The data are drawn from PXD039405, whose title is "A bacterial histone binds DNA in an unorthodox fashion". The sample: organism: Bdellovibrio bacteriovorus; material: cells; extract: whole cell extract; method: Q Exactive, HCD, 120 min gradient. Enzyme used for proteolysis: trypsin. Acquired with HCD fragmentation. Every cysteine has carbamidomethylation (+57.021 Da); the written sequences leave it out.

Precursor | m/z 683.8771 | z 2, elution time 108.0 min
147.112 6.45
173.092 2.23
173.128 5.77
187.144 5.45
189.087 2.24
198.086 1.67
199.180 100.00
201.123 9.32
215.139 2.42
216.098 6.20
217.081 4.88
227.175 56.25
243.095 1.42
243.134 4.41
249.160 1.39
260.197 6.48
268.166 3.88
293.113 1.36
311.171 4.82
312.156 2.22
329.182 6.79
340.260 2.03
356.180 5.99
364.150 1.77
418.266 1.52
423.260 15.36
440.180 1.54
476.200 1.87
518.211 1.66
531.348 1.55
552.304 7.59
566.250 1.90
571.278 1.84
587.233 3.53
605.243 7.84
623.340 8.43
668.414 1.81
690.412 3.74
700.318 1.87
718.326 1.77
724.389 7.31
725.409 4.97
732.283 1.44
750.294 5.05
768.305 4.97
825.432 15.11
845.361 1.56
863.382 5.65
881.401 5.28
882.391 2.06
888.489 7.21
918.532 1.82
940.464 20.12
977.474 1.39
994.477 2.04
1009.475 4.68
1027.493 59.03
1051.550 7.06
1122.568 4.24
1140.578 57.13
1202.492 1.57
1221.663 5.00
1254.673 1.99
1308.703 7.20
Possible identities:
1) LIISDTTAEYLK - 99%
Modifications: none
Error: +0.4 ppm
Backbone bonds with an ion: 10 of 11
Precursor neutral mass: 1365.740 Da
Stretches of unproven order: none
Peak annotations:
a2 199.180
y9 1027.493
y10 1140.578
b2 227.175
y8 940.464
y3 423.260
y7 825.432
int. IS 201.123
y5 623.340
y4 552.304
y6 724.389
y2 260.197
y1 147.112
int. IS-CO 173.128
int. DT 217.081
y9-H2O 1009.475
y10-H2O 1122.568
int. DT-CO 189.087
int. TA 173.092
b3 340.260
int. AEY 364.150
int. EY 293.113